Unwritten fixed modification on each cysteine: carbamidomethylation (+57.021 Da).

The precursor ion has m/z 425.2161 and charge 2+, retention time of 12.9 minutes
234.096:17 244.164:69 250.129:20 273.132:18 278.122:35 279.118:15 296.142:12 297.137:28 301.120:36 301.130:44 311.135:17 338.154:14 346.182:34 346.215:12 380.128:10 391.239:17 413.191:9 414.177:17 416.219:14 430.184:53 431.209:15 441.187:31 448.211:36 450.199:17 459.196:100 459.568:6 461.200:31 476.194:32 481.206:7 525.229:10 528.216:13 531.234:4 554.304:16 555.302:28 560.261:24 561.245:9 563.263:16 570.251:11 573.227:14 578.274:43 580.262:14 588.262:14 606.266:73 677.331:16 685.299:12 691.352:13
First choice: GTHYFPK (strong, 95%)
Theoretical neutral mass: 848.4181 Da
Precursor error: -0.5 ppm
Cleavages seen: 4 of 6
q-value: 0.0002
Observed mass: 848.418 Da
Order not fixed by the main ion series: G1-T2, P6-K7
What each peak is:
244.16: y2
391.24: y3
554.30: y4
691.35: y5
346.18: y5²⁺
459.20: b4
606.27: b5
278.12: b3-H2O
441.19: b4-H2O
588.26: b5-H2O
685.30: b6-H2O
578.27: a5
416.22: prec-H2O²⁺

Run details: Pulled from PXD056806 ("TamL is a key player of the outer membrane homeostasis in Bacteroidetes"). The biological source of the sample is Flavobacterium johnsoniae. Experimental condition: medium: CYE medium. Cleaved with trypsin. MS instrument: timsTOF Pro.